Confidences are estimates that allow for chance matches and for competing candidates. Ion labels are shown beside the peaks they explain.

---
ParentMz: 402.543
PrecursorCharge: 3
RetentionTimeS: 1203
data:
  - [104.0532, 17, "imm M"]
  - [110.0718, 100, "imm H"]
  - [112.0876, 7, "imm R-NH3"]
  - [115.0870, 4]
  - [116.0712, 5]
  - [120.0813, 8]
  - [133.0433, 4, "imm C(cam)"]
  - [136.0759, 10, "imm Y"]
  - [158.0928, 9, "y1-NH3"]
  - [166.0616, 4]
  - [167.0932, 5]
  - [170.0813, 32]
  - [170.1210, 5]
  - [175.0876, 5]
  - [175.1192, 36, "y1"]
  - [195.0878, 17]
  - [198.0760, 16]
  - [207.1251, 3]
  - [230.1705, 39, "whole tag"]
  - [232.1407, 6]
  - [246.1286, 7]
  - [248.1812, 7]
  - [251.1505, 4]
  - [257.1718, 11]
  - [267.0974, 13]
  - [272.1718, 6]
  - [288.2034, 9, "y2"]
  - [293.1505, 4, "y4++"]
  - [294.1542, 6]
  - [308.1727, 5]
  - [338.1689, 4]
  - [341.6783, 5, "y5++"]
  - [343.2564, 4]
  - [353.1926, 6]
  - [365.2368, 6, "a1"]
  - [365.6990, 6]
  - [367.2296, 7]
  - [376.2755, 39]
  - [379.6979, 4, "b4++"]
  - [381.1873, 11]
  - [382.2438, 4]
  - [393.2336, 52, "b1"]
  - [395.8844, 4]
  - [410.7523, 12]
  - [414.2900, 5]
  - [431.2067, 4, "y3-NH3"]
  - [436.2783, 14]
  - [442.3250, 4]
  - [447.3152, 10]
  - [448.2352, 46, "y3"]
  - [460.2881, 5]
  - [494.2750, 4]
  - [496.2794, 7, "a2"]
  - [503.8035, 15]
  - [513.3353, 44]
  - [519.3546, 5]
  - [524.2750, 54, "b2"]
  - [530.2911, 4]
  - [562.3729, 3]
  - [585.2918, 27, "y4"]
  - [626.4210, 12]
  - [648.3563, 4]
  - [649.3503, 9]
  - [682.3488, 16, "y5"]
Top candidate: [+229.1629]-YMPHC[+57.0215]IR, 0.99
Modified residues: a TMT 6/10/11-plex tag on the N-terminus and carbamidomethylation on C5
Chemical formula: C50[13C]4H85N14[15N]O12S2
Intensity explained: 53%
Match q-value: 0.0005
Measured neutral mass: 1204.607 Da
Cleavage: one end was not made by the enzyme

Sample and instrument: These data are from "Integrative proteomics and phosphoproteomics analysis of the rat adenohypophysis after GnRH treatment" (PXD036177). This sample is of Rattus norvegicus origin. The proteins had been digested by trypsin. Fragmentation: HCD; instrument: Q Exactive HF.